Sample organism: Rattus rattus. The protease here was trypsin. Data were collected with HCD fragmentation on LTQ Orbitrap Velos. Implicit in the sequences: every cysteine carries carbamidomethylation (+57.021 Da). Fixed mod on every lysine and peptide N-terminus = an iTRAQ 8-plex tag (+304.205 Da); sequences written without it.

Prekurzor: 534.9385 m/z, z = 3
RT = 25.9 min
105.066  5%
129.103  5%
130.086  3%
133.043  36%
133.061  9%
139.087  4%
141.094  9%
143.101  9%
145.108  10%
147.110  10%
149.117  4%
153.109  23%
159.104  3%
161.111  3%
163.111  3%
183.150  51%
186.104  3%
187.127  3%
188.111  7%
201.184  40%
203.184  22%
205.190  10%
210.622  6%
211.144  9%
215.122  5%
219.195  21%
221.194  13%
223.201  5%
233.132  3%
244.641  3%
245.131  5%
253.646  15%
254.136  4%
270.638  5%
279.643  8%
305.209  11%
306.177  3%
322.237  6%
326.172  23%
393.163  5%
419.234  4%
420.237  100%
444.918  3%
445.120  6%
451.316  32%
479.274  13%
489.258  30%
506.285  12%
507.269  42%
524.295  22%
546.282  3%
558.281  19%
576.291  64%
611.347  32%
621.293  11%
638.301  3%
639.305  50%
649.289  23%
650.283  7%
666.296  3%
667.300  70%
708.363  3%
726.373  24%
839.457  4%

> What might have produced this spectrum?
DSCPLDCK [0.99]

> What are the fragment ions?
133.043 imm(C(cam)); 183.150 int. PL-CO; 211.144 int. PL; 305.209 whole tag; 306.177 y2^2; 326.172 int. PLD; 420.237 b1; 451.316 y1; 479.274 a2; 489.258 b2-H2O; 507.269 b2; 611.347 y2; 639.305 a3; 649.289 b3-H2O; 650.283 b3-H2O M+1; 667.300 b3; 708.363 y3-H2O; 726.373 y3; 839.457 y4

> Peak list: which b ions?
b1, b2 and b3.